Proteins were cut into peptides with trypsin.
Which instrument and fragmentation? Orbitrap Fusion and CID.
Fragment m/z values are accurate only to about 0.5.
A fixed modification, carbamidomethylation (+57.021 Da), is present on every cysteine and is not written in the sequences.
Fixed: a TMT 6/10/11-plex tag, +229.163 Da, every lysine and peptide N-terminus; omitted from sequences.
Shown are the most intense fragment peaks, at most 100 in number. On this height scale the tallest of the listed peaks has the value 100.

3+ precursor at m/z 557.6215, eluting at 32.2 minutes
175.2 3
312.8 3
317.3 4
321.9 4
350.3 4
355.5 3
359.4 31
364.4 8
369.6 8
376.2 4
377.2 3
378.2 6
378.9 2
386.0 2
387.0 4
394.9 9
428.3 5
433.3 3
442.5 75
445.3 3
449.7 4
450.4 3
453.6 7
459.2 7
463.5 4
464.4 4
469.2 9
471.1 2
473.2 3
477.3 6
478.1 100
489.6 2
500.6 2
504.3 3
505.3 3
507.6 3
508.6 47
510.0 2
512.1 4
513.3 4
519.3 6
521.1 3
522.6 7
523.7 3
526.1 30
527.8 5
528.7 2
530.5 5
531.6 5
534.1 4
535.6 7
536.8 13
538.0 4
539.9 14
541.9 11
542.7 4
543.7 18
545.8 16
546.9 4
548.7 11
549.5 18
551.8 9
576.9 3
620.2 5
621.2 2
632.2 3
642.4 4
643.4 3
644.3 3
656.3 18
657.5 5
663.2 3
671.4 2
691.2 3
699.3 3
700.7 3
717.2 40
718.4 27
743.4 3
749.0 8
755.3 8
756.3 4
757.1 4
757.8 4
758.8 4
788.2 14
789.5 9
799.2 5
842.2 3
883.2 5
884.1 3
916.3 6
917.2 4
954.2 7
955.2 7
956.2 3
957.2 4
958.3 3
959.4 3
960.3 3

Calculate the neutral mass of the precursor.
Taking the proton mass 1.00728 off the m/z and then multiplying by 3 gives 1669.843 Da.

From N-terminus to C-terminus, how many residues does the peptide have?
Peptide length = 14 residues.

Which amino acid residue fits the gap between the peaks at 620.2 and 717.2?
A gap of 97.0 fits proline (P), residue mass 97.1.

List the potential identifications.
HMGSIQAPTGDTAR
Confidence: 99%
Alternative assignments: none found

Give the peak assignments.
359.4 -> y(7)^2; 394.9 -> y(8)^2; 442.5 -> b(6)^2; 469.2 -> b(7)-NH3^2 or b(7)-H2O^2; 478.1 -> b(7)^2; 526.1 -> b(8)^2; 551.8 -> precursor-H2O^3; 620.2 -> y(6); 621.2 -> y(6)+i; 717.2 -> y(7); 749.0 -> b(13)^2; 755.3 -> b(5); 756.3 -> b(5)+i; 788.2 -> y(8); 916.3 -> y(9); 917.2 -> y(9)+i